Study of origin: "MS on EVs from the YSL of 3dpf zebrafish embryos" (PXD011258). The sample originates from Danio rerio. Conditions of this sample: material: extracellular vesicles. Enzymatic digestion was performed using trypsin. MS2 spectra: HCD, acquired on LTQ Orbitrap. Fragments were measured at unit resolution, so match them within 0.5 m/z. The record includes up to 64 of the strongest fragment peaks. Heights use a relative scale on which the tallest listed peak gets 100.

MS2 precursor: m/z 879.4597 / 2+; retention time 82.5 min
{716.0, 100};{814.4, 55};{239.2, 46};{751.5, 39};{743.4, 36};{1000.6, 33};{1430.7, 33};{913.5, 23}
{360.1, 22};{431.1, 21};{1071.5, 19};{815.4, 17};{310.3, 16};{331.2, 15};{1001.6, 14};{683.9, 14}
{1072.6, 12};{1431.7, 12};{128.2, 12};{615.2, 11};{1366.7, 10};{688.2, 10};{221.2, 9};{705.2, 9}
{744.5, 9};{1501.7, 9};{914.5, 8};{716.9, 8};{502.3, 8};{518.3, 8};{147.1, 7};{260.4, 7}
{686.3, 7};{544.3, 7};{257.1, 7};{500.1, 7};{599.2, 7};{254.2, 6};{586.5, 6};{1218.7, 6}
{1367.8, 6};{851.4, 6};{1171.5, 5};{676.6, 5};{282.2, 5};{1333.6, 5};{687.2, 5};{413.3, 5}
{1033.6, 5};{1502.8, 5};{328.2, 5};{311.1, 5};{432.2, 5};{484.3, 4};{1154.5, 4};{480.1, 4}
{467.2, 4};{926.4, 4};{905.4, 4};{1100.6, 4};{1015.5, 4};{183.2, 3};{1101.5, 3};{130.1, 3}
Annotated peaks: 130.1 y1-NH3; 147.1 y1; 239.2 b2-H2O; 257.1 b2; 310.3 b3-H2O; 328.2 b3; 331.2 y3; 413.3 y4-NH3; 544.3 y5; 615.2 y6; 686.3 y7; 687.2 b6; 716.0 y15(2+); 743.4 y8; 744.5 y8 M+1; 751.5 y16(2+); 814.4 y9; 815.4 y9 M+1; 913.5 y10; 914.5 y10 M+1; 926.4 b9-H2O; 1000.6 y11; 1001.6 y11 M+1; 1015.5 b10; 1071.5 y12; 1072.6 y12 M+1; 1218.7 y13; 1333.6 y14; 1430.7 y15; 1431.7 y15 M+1; 1501.7 y16; 1502.8 y16 M+1
Top hit: (+42.01)-ITAPDM(+15.99)ASVAGAANVAIK
Posterior probability: 65%